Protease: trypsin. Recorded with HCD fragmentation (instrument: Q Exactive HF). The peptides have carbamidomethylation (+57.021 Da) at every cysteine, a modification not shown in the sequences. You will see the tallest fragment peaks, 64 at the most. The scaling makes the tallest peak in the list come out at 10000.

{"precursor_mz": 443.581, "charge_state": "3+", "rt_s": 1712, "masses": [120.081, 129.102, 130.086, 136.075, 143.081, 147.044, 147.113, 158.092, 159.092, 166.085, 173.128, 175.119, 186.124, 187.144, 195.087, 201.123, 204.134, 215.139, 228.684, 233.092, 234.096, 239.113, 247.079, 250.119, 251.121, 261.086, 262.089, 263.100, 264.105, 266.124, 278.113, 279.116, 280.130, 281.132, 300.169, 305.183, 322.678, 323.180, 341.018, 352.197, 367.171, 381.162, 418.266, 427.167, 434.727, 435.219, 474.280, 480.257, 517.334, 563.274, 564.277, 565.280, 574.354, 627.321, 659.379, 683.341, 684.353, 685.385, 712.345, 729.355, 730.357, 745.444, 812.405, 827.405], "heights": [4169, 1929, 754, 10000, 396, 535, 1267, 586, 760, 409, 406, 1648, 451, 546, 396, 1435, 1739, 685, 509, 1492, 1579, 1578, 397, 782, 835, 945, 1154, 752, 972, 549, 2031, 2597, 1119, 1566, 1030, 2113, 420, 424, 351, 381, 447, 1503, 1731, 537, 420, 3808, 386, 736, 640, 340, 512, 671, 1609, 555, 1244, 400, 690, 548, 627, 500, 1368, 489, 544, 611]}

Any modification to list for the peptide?
Nope.

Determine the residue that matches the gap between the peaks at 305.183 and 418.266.
The difference is 113.083, which corresponds to leucine or isoleucine (L/I), residue mass 113.084.

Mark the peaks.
{"147.113": "y1", "204.134": "y2", "305.183": "y3", "418.266": "y4", "517.334": "y5", "574.354": "y6", "215.139": "b2", "352.197": "b3", "480.257": "b4", "627.321": "b5", "812.405": "b7", "129.102": "y1-H2O", "130.086": "y1-NH3", "186.124": "y2-H2O", "201.123": "y4-NH3++", "685.385": "y7-NH3", "187.144": "a2", "367.171": "internal THQ", "120.081": "immonium F"}

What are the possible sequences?
LTHQFQGVLTGK, probability 99%

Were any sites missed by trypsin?
No.

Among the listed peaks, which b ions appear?
b2, b3, b4, b5 and b7.